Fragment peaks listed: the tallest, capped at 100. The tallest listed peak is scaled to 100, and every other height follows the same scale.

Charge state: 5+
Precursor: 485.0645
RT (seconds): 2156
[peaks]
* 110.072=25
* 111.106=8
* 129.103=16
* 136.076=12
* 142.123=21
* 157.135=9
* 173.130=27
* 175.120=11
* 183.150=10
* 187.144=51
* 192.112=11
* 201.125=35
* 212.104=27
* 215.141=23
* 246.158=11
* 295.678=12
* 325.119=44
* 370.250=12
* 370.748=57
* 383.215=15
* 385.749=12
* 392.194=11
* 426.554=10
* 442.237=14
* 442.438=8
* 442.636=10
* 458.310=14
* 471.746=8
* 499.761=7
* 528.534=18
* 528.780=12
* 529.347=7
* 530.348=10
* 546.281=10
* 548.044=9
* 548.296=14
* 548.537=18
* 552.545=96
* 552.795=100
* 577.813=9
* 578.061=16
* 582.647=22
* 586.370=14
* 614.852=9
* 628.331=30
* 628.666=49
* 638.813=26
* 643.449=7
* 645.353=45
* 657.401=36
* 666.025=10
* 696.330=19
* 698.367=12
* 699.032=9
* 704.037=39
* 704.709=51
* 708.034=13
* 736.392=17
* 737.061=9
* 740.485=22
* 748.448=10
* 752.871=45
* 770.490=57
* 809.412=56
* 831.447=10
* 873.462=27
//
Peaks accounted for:
175.120	y1 +R
246.158	y2 +A
383.215	y3 +H
192.112	y3++
546.281	y4 +Y
638.813	y10++
696.330	y11++ +D
752.871	y12++ +L
809.412	y13++ +L
873.462	y14++ +K
582.647	y14+++
628.331	y15+++ +H
666.025	y16+++ +I
704.037	y17+++ +N
736.392	y18+++ +P
442.237	y18^5
215.141	b2 +IT
187.144	a2
110.072	imm. H
136.076	imm. Y
442.438	y18^5 isotope
442.636	y18^5 2nd isotope
628.666	y15+++ isotope
Sequence: ITPNIHKLLDNLRDTMYHAR (almost certain, 99%)
Modified residues: none | Chemical formula: C106H173N33O30S | Precursor error: +4.7 ppm | Share of listed intensity explained: 36% | Bond coverage: 13 of 19 | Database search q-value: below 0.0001 | From protein: Peptide deformylase (def, A0A1M6BPS5) | Neutral mass: 2420.286 Da | Stretches of unproven order: I1-T2, N11-M16

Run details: Sample origin: Desulfofundulus sp. TPOSR. Experimental condition: strain: TPOSR (DSM 110707); genome: GCF_011393055.1; material: cells; treatment: lactate (20 mM) as electron donor; time: mid-exponential phase. The enzyme used for digestion was trypsin. The instrument was Orbitrap Exploris 480, and the fragmentation method was HCD.